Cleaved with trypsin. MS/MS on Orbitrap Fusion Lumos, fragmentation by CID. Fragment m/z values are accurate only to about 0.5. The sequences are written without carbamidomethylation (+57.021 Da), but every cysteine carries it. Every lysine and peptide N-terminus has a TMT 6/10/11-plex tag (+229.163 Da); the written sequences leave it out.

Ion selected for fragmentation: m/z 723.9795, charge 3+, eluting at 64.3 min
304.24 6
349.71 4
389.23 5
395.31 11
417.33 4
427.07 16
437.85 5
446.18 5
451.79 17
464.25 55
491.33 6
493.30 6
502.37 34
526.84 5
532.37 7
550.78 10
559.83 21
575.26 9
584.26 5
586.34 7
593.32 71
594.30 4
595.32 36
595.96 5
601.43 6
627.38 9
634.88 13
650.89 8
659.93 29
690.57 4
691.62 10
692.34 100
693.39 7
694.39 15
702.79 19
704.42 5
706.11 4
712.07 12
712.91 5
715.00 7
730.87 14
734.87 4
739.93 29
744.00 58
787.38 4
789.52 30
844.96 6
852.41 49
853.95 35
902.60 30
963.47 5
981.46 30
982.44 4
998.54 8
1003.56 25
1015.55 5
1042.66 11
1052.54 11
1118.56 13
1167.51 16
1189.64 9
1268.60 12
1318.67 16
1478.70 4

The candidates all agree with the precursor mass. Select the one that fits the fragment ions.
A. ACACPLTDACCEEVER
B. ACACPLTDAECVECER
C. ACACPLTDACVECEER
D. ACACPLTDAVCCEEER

Option B, ACACPLTDAECVECER.

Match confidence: very strong
Fragment matches: 304.24 [y2] | 395.31 [b5++] | 427.07 [y6++] | 446.18 [y3-H2O] | 451.79 [b6++] | 464.25 [y3] | 491.33 [y7++] | 502.37 [b7++] | 526.84 [y8++] | 532.37 [b3] | 550.78 [b8-H2O++] | 559.83 [b8++] | 575.26 [y4-H2O or y9-H2O++] | 584.26 [y9++] | 586.34 [b9-H2O++] | 593.32 [y4] | 594.30 [y4 isotope] | 595.32 [b9++] | 634.88 [y10++] | 650.89 [b10-H2O++] | 659.93 [b10++] | 691.62 [y11++] | 692.34 [y5 or b4] | 730.87 [b11-H2O++ or y12-H2O++] | 739.93 [y12++ or b11++] | 789.52 [b12++ or b5] | 844.96 [b13-H2O++] | 852.41 [y6] | 853.95 [b13++] | 902.60 [b6] | 963.47 [y7-H2O] | 981.46 [y7] | 982.44 [y7 isotope] | 998.54 [b15++] | 1003.56 [b7] | 1052.54 [y8] | 1118.56 [b8] | 1167.51 [y9] | 1189.64 [b9] | 1268.60 [y10] | 1318.67 [b10]